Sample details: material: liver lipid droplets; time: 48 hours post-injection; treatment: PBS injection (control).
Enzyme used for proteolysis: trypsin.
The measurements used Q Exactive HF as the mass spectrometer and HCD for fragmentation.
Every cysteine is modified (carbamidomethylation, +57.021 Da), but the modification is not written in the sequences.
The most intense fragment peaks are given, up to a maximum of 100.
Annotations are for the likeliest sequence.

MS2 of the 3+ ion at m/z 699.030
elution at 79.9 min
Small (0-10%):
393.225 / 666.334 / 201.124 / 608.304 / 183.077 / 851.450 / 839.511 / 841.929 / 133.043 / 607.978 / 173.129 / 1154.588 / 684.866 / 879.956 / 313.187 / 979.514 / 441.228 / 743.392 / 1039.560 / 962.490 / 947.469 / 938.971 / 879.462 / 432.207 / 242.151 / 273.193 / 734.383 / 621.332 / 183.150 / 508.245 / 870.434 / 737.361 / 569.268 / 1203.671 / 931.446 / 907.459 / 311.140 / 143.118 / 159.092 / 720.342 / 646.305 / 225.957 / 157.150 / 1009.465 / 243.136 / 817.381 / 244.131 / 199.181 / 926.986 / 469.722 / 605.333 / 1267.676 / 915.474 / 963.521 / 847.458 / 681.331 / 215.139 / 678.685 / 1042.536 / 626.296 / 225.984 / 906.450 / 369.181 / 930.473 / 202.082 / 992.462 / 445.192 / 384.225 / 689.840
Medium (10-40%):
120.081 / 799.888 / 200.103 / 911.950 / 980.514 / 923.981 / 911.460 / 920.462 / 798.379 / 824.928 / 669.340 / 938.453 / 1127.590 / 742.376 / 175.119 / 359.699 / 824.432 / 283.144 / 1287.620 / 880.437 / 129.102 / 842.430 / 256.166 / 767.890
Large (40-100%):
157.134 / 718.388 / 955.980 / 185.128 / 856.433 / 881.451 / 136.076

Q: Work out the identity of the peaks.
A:
y1	175.119
y5	669.340
y6	798.379
y7	911.460
y8	1039.560
y9	1154.588
y10	1267.676
y11++	684.866
y12++	742.376
y13++	799.888
y14++	856.433
y15++	920.462
y16++	955.980
b2	185.128
b3	256.166
b4	384.225
y4-NH3++	283.144
y6-CH4SO	734.383
y10-CH4SO	1203.671
y13-CH4SO++	767.890
y14-CH4SO++	824.432
y15-NH3++	911.950
y16-CH4SO++	923.981
y16-NH3++	947.469
a2	157.134
int(AQ)	200.103
int(TL)	215.139
int(QL)	242.151
int(LE)	243.136
int(DK)	244.131
int(LAQ)	313.187
int(LDDT)	445.192
imm F	120.081
y14-CH4SO++ isotope	824.928

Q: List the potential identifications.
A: ALAQLDDTLDKLESM[Oxidation]FLR [very strong, 99%]

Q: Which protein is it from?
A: glutathione transferase (F2P81_024011, A0A6A4RWA6), residues 225 to 242; number of other genes with the same peptide: 2.